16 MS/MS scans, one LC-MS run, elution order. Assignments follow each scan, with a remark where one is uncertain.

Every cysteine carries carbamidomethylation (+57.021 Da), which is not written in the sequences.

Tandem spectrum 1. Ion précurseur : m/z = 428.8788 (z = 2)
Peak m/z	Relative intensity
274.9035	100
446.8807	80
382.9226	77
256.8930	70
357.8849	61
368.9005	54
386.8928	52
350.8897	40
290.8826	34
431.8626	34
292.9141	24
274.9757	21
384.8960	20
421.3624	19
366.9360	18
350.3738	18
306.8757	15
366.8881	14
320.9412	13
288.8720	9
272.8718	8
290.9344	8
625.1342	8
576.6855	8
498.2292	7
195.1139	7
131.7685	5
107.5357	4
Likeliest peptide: unknown

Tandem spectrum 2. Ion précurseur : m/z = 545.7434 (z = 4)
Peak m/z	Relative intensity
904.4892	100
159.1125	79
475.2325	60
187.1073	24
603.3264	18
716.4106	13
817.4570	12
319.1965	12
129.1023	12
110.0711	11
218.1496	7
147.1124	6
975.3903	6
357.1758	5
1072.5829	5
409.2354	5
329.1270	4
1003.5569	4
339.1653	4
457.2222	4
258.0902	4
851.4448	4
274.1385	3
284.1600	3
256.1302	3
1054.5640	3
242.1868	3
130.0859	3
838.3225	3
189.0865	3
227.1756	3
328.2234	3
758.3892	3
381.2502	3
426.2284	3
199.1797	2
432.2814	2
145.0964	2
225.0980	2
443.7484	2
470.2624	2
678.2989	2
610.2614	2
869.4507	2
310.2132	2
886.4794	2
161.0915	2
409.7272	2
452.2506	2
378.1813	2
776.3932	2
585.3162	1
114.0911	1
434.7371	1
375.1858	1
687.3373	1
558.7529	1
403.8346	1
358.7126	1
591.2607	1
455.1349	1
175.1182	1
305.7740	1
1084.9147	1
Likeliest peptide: TAHSPASATHPFHCSQCQR (fairly high)
Annotated peaks: H immonium 110.0711, y7+ 975.3903, b6-H2O++ 274.1385, y6+ 838.3225, a2+ 145.0964, y5+ 678.2989, y9++ 610.2614, y4+ 591.2607, y1+ 175.1182
Likely also present: SVSTLKPCAK/2 at m/z 545.80, with y1+ 147.1124, b2+ 187.1073, y2+ 218.1496, b4+ 375.1858, y3+ 378.1813, y4+ 475.2325, y5+ 603.3264, y6+ 716.4106, y7+ 817.4570, y8+ 904.4892, y9+ 1003.5569

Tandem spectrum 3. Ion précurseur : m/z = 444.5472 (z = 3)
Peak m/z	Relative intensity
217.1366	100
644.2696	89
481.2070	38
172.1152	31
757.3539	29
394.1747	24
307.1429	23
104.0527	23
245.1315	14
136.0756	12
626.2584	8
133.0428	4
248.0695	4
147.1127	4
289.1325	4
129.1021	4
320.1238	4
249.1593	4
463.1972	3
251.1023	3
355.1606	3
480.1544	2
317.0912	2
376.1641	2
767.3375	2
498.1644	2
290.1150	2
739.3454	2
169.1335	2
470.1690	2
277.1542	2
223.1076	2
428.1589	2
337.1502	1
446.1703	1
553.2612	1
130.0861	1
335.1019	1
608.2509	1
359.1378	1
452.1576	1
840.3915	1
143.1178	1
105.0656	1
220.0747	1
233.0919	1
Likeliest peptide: no reliable match

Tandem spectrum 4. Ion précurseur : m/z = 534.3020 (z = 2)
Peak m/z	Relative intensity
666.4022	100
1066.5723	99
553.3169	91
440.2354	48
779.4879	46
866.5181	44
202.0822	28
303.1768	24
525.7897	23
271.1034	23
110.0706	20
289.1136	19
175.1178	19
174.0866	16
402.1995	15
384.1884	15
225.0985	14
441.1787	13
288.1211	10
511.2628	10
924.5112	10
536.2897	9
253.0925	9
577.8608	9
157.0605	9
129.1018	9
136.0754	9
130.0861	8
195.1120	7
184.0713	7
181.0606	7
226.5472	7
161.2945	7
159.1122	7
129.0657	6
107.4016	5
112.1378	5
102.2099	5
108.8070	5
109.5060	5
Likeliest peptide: NSSLIIHQR (low); NSSLILHQR (low)
The I/L forms fit the peaks equally well.
Annotated peaks, taking the likeliest candidate: y5+ 666.4022, y4+ 553.3169, y3+ 440.2354, y6+ 779.4879, y7+ 866.5181, b2+ 202.0822, y2+ 303.1768, parent-NH3++ 525.7897, b3-H2O+ 271.1034, H immonium 110.0706, b3+ 289.1136, y1+ 175.1178, a2+ 174.0866, b4+ 402.1995, b4-H2O+ 384.1884, y4-NH3+ 536.2897, b2-H2O+ 184.0713

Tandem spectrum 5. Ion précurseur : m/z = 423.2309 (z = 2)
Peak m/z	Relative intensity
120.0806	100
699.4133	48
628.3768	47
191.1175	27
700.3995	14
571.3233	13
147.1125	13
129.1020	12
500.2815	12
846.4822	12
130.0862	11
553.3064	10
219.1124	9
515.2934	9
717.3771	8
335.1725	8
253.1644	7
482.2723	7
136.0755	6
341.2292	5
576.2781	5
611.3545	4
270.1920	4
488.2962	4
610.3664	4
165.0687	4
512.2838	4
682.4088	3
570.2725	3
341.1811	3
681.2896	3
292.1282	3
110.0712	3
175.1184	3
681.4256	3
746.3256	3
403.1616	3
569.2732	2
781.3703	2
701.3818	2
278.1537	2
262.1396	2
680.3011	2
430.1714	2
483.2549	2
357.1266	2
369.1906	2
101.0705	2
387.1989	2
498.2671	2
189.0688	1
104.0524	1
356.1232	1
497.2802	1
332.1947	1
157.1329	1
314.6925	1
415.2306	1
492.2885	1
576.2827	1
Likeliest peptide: no reliable match

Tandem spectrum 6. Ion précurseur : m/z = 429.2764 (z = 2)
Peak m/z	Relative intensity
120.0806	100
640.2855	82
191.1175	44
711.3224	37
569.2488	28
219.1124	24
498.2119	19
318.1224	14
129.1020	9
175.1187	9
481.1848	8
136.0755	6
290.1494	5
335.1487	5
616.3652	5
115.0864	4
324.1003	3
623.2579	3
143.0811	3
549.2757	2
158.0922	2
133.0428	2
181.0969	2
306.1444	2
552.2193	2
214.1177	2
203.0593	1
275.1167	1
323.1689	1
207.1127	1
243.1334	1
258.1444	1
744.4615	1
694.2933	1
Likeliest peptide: LKLEVQK (low)
Annotated peaks: y1-H2O+ 129.1020, y5+ 616.3652, y2-NH3+ 258.1444, y6+ 744.4615

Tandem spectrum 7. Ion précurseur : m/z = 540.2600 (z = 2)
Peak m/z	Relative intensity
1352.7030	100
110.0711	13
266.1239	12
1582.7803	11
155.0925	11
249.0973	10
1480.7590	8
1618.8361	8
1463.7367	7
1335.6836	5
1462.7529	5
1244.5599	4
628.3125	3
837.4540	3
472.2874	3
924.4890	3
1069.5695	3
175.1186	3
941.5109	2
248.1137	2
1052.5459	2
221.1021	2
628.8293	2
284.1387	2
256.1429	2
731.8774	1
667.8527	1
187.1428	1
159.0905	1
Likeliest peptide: not identified

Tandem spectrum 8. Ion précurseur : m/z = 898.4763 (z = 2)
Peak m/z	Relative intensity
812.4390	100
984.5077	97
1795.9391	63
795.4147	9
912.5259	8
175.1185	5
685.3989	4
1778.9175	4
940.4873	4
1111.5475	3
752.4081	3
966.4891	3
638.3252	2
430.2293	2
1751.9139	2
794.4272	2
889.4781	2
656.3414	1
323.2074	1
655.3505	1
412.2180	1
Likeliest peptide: VTTGAVRPSDPPKWER (fairly high)
Annotated peaks: y6+ 812.4390, b10+ 984.5077, parent+ 1795.9391, y6-NH3+ 795.4147, y1+ 175.1185, b7+ 685.3989, y9+ 1111.5475, b10-H2O+ 966.4891, int(PPKWE) 638.3252, b5+ 430.2293, y6-H2O+ 794.4272, int(PPK) 323.2074, b5-H2O+ 412.2180

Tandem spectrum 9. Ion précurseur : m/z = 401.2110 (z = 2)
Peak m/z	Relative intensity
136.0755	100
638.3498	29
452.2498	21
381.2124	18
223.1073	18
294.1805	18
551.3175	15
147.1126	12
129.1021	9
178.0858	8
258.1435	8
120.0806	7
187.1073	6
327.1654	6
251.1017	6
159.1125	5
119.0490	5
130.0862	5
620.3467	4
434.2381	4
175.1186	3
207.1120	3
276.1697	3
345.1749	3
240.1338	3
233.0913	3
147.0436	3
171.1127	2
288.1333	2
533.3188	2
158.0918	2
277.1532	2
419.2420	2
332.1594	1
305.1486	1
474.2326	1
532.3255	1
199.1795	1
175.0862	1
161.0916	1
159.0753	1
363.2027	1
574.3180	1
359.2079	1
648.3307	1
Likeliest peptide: YSVASFK (high)
Annotated peaks: Y immonium 136.0755, y6+ 638.3498, y4+ 452.2498, y3+ 381.2124, a2+ 223.1073, y2+ 294.1805, y5+ 551.3175, y1+ 147.1126, y1-H2O+ 129.1021, int(SVA) 258.1435, F immonium 120.0806, int(SV) 187.1073, b2+ 251.1017, int(SV-CO) 159.1125, y1-NH3+ 130.0862, y4-H2O+ 434.2381, y2-H2O+ 276.1697, int(SVAS) 345.1749, int(SVA-H2O) 240.1338, b2-H2O+ 233.0913, int(VA) 171.1127, y2-NH3+ 277.1532, b3-H2O+ 332.1594, int(AS) 159.0753, y3-H2O+ 363.2027

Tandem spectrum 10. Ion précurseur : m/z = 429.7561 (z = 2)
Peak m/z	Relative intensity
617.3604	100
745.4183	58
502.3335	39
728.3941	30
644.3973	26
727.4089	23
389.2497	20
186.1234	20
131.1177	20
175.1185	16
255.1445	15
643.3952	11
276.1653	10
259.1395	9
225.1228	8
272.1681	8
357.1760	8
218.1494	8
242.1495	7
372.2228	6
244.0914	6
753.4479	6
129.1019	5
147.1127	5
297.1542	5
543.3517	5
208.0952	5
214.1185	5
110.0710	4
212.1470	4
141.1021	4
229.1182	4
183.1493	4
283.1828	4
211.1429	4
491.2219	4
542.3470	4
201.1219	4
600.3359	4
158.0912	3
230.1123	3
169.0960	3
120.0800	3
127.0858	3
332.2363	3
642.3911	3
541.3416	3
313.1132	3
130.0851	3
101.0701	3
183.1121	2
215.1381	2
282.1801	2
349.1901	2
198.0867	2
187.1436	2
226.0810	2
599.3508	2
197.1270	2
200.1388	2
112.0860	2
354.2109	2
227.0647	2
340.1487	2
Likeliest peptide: IQDILTR (fairly high)
Annotated peaks: y5+ 617.3604, y6+ 745.4183, y4+ 502.3335, y6-NH3+ 728.3941, y6-H2O+ 727.4089, y3+ 389.2497, y1+ 175.1185, y2+ 276.1653, y2-NH3+ 259.1395, b2-NH3+ 225.1228, b3+ 357.1760, b2+ 242.1495, y3-NH3+ 372.2228, int(QD) 244.0914, int(DI) 229.1182, int(DI-CO) 201.1219, y5-NH3+ 600.3359, y1-NH3+ 158.0912, Q immonium 101.0701, int(LT) 215.1381, int(LT-CO) 187.1436, y5-H2O+ 599.3508, int(LT-H2O) 197.1270, R-NH3 immonium 112.0860, b3-NH3+ 340.1487

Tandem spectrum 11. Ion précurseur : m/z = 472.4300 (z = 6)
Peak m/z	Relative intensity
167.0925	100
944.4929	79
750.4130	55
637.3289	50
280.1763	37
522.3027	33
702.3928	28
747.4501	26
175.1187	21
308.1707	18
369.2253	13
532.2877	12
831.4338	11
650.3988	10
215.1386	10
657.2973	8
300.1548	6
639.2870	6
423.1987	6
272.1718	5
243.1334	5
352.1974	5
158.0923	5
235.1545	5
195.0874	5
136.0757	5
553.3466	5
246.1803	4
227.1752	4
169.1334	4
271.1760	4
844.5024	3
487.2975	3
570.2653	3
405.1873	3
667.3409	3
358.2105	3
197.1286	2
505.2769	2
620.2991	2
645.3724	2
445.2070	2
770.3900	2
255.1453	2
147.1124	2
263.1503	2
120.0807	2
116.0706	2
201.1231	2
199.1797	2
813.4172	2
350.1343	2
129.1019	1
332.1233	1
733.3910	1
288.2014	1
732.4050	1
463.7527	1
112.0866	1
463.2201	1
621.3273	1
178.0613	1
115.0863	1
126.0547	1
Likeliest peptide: no reliable match

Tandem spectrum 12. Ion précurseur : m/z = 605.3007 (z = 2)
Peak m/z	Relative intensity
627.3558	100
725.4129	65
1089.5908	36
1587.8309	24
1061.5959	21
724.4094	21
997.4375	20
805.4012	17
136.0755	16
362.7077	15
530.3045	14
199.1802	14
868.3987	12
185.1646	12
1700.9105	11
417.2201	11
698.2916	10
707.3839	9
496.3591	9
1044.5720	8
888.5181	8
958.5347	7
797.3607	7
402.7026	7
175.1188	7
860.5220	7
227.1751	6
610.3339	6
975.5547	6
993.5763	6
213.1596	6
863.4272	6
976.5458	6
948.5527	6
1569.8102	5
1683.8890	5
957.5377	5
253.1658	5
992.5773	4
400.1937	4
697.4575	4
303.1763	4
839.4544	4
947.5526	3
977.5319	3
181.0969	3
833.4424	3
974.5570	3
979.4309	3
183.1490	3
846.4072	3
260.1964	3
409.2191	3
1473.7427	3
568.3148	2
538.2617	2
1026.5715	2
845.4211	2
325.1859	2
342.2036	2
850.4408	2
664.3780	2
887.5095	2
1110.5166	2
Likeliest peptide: VLEAVCEFSR (fairly high)
Annotated peaks: y8+ 997.4375, y7+ 868.3987, a2+ 185.1646, y5+ 698.2916, y6+ 797.3607, y1+ 175.1188, b2+ 213.1596, y8-H2O+ 979.4309, y3+ 409.2191, y4+ 538.2617, b3+ 342.2036, y9+ 1110.5166

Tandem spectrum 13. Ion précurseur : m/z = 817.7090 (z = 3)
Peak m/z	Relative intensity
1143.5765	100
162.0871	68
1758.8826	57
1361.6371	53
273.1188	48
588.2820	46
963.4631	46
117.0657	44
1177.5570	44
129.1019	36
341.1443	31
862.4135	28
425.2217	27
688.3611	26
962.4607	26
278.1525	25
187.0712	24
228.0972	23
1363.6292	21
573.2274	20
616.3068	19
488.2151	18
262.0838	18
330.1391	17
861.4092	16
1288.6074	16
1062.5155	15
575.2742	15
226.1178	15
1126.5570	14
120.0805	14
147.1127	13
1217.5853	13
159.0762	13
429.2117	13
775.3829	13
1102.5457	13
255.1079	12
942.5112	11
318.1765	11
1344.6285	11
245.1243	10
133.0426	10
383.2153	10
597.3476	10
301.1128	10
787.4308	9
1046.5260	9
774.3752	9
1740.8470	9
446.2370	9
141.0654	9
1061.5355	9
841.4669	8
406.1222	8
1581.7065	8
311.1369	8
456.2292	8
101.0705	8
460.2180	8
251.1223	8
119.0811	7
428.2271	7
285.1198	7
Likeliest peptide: GETCMNPQDFKPGAMVLEQNGK (fairly high)
Annotated peaks: y11+ 1143.5765, y16+ 1758.8826, y1-H2O+ 129.1019, int(PQD) 341.1443, y6+ 688.3611, b2+ 187.0712, int(PQDFK) 616.3068, int(PQDF) 488.2151, y5+ 575.2742, int(PGA) 226.1178, y11-NH3+ 1126.5570, F immonium 120.0805, y1+ 147.1127, a2+ 159.0762, y4-NH3+ 429.2117, y3+ 318.1765, C(cam) immonium 133.0426, y7+ 787.4308, y10+ 1046.5260, y4+ 446.2370, int(CMN) 406.1222, int(PGAMV) 456.2292, Q immonium 101.0705, y4-H2O+ 428.2271

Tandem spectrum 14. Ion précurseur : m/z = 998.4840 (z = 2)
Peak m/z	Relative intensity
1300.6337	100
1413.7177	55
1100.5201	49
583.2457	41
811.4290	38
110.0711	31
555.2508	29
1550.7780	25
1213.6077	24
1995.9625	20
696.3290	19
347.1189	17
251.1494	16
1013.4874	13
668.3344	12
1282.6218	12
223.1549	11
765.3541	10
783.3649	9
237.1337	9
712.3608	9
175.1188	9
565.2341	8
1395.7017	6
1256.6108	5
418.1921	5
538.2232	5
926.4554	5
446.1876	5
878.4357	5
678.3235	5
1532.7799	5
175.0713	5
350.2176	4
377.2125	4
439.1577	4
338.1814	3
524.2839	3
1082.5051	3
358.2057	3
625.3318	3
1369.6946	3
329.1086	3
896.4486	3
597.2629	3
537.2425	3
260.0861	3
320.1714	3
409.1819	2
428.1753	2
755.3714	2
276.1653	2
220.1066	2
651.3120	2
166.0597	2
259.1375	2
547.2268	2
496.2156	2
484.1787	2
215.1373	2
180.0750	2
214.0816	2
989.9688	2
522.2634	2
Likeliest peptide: SSGDVHLSISSDVSTFTTR (high)
Annotated peaks: y12+ 1300.6337, y13+ 1413.7177, y10+ 1100.5201, b6+ 583.2457, y7+ 811.4290, H immonium 110.0711, a6+ 555.2508, y14+ 1550.7780, y11+ 1213.6077, parent+ 1995.9625, b7+ 696.3290, b4+ 347.1189, int(HL) 251.1494, y9+ 1013.4874, a7+ 668.3344, y12-H2O+ 1282.6218, int(HL-CO) 223.1549, b8-H2O+ 765.3541, b8+ 783.3649, int(VH) 237.1337, y6+ 712.3608, y1+ 175.1188, b6-H2O+ 565.2341, y13-H2O+ 1395.7017, a5+ 418.1921, y8+ 926.4554, b5+ 446.1876, b9-H2O+ 878.4357, b7-H2O+ 678.3235, y14-H2O+ 1532.7799, b2+ 175.0713, int(VHL) 350.2176, y3+ 377.2125, int(HLS) 338.1814, y4+ 524.2839, y10-H2O+ 1082.5051, y5+ 625.3318, b4-H2O+ 329.1086, b9+ 896.4486, int(SGD) 260.0861, int(HLS-H2O) 320.1714, int(GDVH) 409.1819, b5-H2O+ 428.1753, a8+ 755.3714, y2+ 276.1653, y2-NH3+ 259.1375, b3-H2O+ 214.0816, parent-NH3++ 989.9688

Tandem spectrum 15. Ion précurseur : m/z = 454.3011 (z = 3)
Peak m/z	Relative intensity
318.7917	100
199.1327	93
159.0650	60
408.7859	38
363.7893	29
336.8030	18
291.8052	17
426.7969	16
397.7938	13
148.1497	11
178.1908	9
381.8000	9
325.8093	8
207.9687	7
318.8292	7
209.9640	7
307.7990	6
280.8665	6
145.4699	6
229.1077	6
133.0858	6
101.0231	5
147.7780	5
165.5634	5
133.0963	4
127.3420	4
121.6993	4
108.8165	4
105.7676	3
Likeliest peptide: no peptide assigned

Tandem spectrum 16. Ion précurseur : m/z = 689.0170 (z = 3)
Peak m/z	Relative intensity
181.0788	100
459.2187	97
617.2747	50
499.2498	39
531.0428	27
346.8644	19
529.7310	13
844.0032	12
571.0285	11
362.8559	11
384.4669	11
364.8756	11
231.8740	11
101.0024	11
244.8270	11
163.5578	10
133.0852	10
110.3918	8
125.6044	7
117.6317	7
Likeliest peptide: unassigned

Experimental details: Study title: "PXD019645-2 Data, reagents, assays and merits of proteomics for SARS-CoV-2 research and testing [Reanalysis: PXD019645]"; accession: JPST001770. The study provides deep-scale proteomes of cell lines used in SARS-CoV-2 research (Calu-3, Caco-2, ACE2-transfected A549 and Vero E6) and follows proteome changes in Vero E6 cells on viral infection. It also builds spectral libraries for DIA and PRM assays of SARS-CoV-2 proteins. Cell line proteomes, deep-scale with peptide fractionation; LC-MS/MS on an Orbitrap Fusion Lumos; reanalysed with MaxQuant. Proteins were cut into peptides with trypsin. The measurements were made on Orbitrap Fusion Lumos.